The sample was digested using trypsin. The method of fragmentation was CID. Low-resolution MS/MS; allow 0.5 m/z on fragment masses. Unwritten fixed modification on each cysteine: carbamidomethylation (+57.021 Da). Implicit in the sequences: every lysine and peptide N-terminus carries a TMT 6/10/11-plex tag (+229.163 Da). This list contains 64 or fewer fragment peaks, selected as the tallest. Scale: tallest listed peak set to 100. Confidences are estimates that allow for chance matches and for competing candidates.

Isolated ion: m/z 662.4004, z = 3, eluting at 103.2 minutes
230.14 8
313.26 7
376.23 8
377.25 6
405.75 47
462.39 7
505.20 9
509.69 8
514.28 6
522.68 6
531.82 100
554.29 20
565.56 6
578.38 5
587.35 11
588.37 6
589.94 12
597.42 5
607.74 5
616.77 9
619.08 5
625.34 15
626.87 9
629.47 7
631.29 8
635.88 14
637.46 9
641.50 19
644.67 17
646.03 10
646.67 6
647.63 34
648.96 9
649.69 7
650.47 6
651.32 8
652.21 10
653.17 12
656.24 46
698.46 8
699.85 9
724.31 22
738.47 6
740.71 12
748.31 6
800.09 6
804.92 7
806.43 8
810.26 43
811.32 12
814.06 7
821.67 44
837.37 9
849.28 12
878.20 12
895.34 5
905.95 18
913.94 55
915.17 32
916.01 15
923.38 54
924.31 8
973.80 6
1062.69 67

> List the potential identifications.
#1 GPGLAQGLPQLHSLVLR (near certain, 99%)

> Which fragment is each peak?
587.35 (y(5)+), 724.31 (y(6)+), 837.37 (y(7)+), 1062.69 (y(9)+), 531.82 (y(9)++), 616.77 (y(11)++), 554.29 (b(4)+), 625.34 (b(5)+), 810.26 (b(7)+), 923.38 (b(8)+), 462.39 (b(8)++), 631.29 (b(11)++), 699.85 (b(12)++), 800.09 (b(14)++), 905.95 (b(16)++), 405.75 (b(7)++ or y(11)-H2O+++), 656.24 (prec-H2O+++), 811.32 (b(7)+ isotope), 924.31 (b(8)+ isotope)

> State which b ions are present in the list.
b4, b5, b7, b8, b11, b12, b14 and b16.

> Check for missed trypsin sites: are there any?
The peptide contains none.